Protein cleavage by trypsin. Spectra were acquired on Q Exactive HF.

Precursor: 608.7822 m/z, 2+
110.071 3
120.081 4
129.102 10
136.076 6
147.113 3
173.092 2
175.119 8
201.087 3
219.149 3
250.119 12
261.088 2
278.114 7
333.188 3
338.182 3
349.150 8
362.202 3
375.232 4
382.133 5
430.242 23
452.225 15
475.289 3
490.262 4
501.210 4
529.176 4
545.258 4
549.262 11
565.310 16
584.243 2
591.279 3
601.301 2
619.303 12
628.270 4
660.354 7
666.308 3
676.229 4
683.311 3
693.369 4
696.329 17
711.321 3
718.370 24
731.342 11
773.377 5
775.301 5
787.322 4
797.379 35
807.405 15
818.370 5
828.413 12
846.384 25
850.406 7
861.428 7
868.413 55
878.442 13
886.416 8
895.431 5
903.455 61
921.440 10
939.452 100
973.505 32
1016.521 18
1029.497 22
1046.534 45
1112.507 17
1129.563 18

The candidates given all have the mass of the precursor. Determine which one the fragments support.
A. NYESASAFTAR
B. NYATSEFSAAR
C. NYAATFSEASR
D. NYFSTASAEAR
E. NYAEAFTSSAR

Answer: C, NYAATFSEASR. Totals of matched b and y ions: 4 for A, 5 for B, 9 for C, 3 for D and 6 for E.

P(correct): 99%
Ion assignments: 939.452 (y9), 868.413 (y8), 797.379 (y7), 696.329 (y6), 250.119 (a2), 549.262 (y5), 921.440 (y9-18), 349.150 (b3), 175.119 (y1), 278.114 (b2), 850.406 (y8-18), 136.076 (Y immonium), 120.081 (F immonium), 333.188 (y3), 261.088 (b2-17)